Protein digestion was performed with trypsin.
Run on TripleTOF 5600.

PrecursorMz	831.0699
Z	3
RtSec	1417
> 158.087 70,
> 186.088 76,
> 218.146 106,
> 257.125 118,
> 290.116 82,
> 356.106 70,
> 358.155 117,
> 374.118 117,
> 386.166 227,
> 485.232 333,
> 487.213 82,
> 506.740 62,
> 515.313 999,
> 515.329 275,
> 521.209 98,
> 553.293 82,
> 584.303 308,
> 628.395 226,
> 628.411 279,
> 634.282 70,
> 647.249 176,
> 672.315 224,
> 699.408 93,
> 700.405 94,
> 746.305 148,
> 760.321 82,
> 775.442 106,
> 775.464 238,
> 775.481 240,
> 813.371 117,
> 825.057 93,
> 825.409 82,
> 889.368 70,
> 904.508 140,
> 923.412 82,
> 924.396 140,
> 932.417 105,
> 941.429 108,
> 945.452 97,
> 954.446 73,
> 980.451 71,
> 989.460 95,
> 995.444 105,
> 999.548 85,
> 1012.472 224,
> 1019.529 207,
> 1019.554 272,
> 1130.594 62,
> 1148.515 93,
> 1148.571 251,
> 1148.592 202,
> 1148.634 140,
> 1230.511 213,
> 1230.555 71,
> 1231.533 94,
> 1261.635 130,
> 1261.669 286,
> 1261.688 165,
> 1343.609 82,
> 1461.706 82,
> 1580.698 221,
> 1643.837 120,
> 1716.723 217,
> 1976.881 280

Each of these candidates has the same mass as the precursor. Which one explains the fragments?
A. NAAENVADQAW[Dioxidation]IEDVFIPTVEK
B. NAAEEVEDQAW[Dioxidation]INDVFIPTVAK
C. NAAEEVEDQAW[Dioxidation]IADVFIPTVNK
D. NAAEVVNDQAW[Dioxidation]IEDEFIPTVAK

NAAEVVNDQAW[Dioxidation]IEDEFIPTVAK, listed as D.

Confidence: 0.90
Fragment matches:
  218.146 y2
  515.313 y5
  628.395 y6
  775.464 y7
  904.508 y8
  1019.529 y9
  1148.592 y10
  1261.669 y11
  954.446 y16^2
  186.088 b2
  257.125 b3
  386.166 b4
  485.232 b5
  584.303 b6
  813.371 b8
  941.429 b9
  1012.472 b10
  1230.555 b11
  1343.609 b12
  1716.723 b15
  1976.881 b17
  1130.594 y10-18
  1461.706 y12-18
  945.452 y16-18^2
  923.412 b9-18
  924.396 b9-17
  995.444 b10-17
  825.057 p-18^3
  825.409 p-17^3
  356.106 int(EDE-18)
  374.118 int(EDE)